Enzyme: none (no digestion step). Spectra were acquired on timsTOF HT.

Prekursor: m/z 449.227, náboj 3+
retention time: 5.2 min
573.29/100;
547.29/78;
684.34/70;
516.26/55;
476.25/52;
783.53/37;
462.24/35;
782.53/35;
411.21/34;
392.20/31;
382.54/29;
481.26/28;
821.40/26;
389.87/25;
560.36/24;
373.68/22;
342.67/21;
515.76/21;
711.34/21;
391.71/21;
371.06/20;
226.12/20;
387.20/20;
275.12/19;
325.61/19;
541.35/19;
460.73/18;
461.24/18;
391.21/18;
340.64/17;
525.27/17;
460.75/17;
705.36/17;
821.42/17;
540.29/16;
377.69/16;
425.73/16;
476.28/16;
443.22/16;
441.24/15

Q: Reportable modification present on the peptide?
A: None.

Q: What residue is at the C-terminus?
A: Arginine [R].

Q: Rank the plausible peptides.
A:
  EAPQVHHAATER, 99%

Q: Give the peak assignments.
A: y10^2 at 573.29 | y5 at 547.29 | y6 at 684.34 | y9-17^2 at 516.26 | y4 at 476.25 | y7^2 at 411.21 | y7 at 821.40 | y6^2 at 342.67 | y9-18^2 at 515.76 | int. PQ at 226.12 | y3-18 at 387.20 | y8^2 at 460.73 | b5 at 525.27 | precursor-18^3 at 443.22

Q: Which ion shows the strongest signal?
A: m/z 573.29 is identified as y10^2, representing the last 10 residues (PQVHHAATER), charge 2+.